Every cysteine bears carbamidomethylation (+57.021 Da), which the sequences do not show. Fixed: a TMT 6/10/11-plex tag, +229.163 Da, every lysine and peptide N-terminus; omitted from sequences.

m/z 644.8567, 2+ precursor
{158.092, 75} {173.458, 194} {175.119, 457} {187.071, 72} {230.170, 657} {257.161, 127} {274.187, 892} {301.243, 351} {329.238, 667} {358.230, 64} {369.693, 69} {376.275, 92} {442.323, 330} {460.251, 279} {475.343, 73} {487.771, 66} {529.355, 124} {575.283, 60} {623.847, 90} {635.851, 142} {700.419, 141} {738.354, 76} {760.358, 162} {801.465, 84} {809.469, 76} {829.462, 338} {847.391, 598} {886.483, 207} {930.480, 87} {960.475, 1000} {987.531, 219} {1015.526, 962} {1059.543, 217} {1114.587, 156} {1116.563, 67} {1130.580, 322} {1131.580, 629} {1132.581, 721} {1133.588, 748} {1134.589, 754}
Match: VISGGGEGEVR 99%
Modified residues: only the fixed ones | Calculated mass: 1287.6986 Da | Precursor mass error: +0.2 ppm | Bonds covered: 8 of 10 | Taxon: Homo sapiens | Measured neutral mass: 1287.699 Da
Labelled peaks: 175.12 is y1 +R; 274.19 is y2 +V; 460.25 is y4 +GE; 760.36 is y8; 847.39 is y9 +S; 960.48 is y10 +I; 329.24 is b1 +V; 442.32 is b2 +I; 529.36 is b3 +S; 700.42 is b6 +GGG; 829.46 is b7 +E; 886.48 is b8 +G; 1015.53 is b9 +E; 1114.59 is b10 +V; 158.09 is y1-NH3; 257.16 is y2-NH3; 301.24 is a1; 801.47 is a7; 987.53 is a9; 635.85 is precursor-H2O 2+; 187.07 is int GE; 230.17 is cleaved tag

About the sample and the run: Source organism: Homo sapiens. Conditions of this sample: material: sperm from semen; clinical group: normal. Proteins were cut into peptides with trypsin. Fragmentation by HCD; spectra measured on Orbitrap Fusion.